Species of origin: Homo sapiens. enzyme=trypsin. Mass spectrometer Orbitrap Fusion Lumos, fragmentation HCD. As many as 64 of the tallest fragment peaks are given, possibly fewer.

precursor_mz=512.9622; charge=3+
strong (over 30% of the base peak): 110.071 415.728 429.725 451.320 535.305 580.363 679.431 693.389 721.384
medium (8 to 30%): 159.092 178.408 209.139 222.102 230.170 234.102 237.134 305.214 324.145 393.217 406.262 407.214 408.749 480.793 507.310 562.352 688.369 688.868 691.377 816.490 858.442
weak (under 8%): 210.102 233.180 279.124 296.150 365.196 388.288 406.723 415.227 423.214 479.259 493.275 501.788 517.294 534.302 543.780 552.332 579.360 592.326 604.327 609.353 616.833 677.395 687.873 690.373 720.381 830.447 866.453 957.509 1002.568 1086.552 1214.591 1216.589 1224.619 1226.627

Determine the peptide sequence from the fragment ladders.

Precursor m/z = 512.9622, charge = 3+, neutral mass = 1535.865 Da.

y ladder (C-terminus first), start = water + proton (19.018):
y1 451.320: +432.302 = K(+304.21)
y2 580.363: +129.043 = E
y3 679.431: +99.068 = V
y4 816.490: +137.059 = H
y5 1002.568: +186.078 = W
Step from the final y ion to the whole peptide (MH+): 534.30 = maybe E + T, or M + V, after taking off the terminal +304.21; order not shown

Beginning at a proton (1.007), read the b ions from the N-terminus:
b1 406.262: +405.255 = T with the terminal +304.21
b2 535.305: +129.043 = E
b3 721.384: +186.079 = W
b4 858.442: +137.058 = H
b5 957.509: +99.067 = V
b6 1086.552: +129.043 = E
End of the b ladder to MH+ - H2O: 432.31 = K(+304.21)

The peptide in the match is (+304.21)-TEWHVEK(+304.21), at 1535.859 Da by calculation.

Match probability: 99%
Explained peaks: 110.071 [immonium H], 159.092 [immonium W], 209.139 [internal HV-28], 237.134 [internal HV], 296.150 [internal WH-28], 305.214 [whole tag], 324.145 [internal WH], 406.262 [b1], 408.749 [y4^2+], 423.214 [internal WHV], 429.725 [b4^2+], 451.320 [y1], 479.259 [b5^2+], 493.275 [y5-17^2+], 501.788 [y5^2+], 507.310 [a2], 517.294 [b2-18], 535.305 [b2], 543.780 [b6^2+], 562.352 [y2-18], 580.363 [y2], 679.431 [y3], 693.389 [a3], 721.384 [b3], 816.490 [y4], 830.447 [a4], 858.442 [b4], 957.509 [b5], 1002.568 [y5], 1086.552 [b6]